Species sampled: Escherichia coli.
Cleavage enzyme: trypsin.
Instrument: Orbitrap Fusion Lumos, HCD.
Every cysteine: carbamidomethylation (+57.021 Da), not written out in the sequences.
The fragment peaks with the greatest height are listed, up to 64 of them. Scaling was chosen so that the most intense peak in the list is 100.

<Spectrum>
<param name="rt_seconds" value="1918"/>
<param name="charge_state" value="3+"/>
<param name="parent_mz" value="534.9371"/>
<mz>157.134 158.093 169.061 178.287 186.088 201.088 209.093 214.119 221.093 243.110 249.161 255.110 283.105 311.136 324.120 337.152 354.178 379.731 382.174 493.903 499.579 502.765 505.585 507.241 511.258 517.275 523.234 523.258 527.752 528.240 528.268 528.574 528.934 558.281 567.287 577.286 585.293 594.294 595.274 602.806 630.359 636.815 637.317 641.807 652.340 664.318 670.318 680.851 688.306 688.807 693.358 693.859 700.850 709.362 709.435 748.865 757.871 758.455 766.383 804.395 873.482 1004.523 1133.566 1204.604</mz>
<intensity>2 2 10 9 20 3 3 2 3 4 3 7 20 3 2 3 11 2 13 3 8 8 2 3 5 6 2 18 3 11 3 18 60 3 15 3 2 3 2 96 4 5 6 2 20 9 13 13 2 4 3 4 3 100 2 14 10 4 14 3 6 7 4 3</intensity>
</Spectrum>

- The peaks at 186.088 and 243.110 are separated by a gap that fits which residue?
  Peak-to-peak difference 57.022; matches glycine (G), residue mass 57.021.

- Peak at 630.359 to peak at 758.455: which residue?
  The gap is 128.096, which matches lysine (K), residue mass 128.095.

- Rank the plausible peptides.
  1) ANGGVAEMDKINQQK | 99%

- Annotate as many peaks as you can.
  [(517.275, "y4"), (630.359, "y5"), (758.455, "y6"), (379.731, "y6++"), (873.482, "y7"), (1004.523, "y8"), (502.765, "y8++"), (1133.566, "y9"), (567.287, "y9++"), (1204.604, "y10"), (602.806, "y10++"), (652.340, "y11++"), (680.851, "y12++"), (709.362, "y13++"), (766.383, "y14++"), (511.258, "y14+++"), (186.088, "b2"), (243.110, "b3"), (558.281, "y9-H2O++"), (594.294, "y10-NH3++"), (700.850, "y13-NH3++"), (757.871, "y14-NH3++"), (169.061, "b2-NH3"), (283.105, "b4-NH3"), (382.174, "b5-NH3"), (158.093, "a2"), (528.934, "precursor-H2O+++"), (201.088, "int AE"), (214.119, "int GGV")]